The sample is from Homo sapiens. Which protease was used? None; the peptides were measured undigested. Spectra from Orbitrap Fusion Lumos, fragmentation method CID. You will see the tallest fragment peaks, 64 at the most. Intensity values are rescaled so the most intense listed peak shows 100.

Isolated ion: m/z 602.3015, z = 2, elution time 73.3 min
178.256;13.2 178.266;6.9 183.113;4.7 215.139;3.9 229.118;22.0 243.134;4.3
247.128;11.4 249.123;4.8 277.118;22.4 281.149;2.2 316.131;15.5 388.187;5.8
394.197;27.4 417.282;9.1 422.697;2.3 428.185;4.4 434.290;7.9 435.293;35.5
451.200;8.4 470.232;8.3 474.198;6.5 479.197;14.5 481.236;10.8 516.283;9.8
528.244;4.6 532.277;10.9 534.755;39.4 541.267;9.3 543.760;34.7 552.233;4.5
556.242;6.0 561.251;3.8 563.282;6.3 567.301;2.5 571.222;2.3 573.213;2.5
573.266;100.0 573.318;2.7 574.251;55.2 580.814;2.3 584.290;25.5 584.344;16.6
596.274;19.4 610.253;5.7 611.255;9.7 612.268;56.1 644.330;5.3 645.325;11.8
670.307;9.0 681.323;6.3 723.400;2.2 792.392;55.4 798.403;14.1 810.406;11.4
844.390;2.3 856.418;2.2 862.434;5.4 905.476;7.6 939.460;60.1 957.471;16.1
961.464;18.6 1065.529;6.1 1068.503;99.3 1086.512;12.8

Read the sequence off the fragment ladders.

Precursor at m/z 602.3015 and 2+, hence neutral mass 1202.588 Da.

Series: y; read from: C-terminus; start: water plus a proton (19.018):
y2 247.128: +228.110 = a gap (could be D + L/I, or E + V, or M + P, in either order)
y3 394.197: +147.069 = F
y4 541.267: +147.070 = F
y5 670.307: +129.040 = E
y6 798.403: +128.096 = K
y7 961.464: +163.061 = Y
From the final y ion to the whole peptide (MH+): 242.13 = a gap (could be E + L/I, or K + N, in either order)

Start at 1.007 (a proton) and follow the b series from the N-terminus:
b2 243.134: +242.127 = a gap (could be E + L/I, or K + N, in either order)
b ion 810.406: +567.272 = unidentified residues
b ion 957.471: +147.065 = F
b ion 1086.512: +129.041 = E
Beyond the last b ion, up to the whole peptide (MH+, less water): 99.07 = V

Result: [242.127]YKEFFEV, incomplete where a mass is shown.

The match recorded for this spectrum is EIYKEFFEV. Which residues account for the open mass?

242.127 Da is EI, whose residues add up to 242.127.
Calculated mass 1202.586 Da; observed 1202.588 Da.

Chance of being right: 99%
Fragment matches: 215.139: a2; 229.118: y2-H2O; 243.134: b2; 247.128: y2; 249.123: internal EF-CO; 277.118: internal EF; 388.187: b3-H2O; 394.197: y3; 470.232: b7-H2O++; 481.236: y7++; 516.283: b4-H2O; 534.755: b8-H2O++; 541.267: y4; 543.760: b8++; 645.325: b5-H2O; 670.307: y5; 792.392: b6-H2O; 798.403: y6; 810.406: b6; 939.460: b7-H2O; 957.471: b7; 961.464: y7; 1068.503: b8-H2O; 1086.512: b8